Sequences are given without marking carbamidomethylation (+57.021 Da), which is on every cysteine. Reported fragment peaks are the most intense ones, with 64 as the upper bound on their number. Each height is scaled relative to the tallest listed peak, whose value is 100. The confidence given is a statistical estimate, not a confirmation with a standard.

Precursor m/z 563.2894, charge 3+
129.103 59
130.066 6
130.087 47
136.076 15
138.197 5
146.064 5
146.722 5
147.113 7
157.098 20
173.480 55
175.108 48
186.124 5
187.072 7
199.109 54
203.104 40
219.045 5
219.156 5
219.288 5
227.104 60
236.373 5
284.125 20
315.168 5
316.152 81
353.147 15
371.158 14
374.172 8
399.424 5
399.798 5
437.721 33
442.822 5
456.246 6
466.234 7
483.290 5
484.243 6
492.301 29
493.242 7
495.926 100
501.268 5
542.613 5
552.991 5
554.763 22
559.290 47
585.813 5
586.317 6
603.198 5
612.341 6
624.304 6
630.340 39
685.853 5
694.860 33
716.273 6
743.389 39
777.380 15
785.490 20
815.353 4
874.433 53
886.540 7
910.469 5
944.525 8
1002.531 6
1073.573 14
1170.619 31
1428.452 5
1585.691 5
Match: TTPEGSIKPFEGKPEA
Match probability: 99%
Modified residues: none
Precursor mass error: -0.1 ppm
Explained intensity: 50%
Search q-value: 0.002
Termini: one end was not made by the enzyme
Stretches of unproven order: G5-I7, F10-E11, G12-K13, P14-A16
Peak annotations: a2 175.108, b2 203.104, internal-PEG 284.125, internal-EGK 315.168, y3 316.152, internal-PEGS 371.158, internal-PFE 374.172, y8++ 437.721, b9++ 456.246, y5-NH3 484.243, y14+++ 495.926, y5 501.268, internal-PFEGK 559.290, internal-PEGSIK 612.341, y12++ 630.340, y13-H2O++ 685.853, y13++ 694.860, y14++ 743.389, y7 777.380, y8 874.433, y9 1002.531

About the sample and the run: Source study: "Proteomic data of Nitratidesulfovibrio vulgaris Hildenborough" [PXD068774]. The sample was taken from Nitratidesulfovibrio vulgaris str. Hildenborough. Sample conditions: strain: Hildenborough DSM 644; material: whole cell pellet; treatment: no sulfamethoxazole; dose: 0 µM; medium: hydrogen, acetate, sulfate; time: day 31, late stationary phase; extract: tryptic digest of crude extract. For digestion, trypsin was used. The spectra come from Orbitrap Fusion, and fragmentation was by HCD.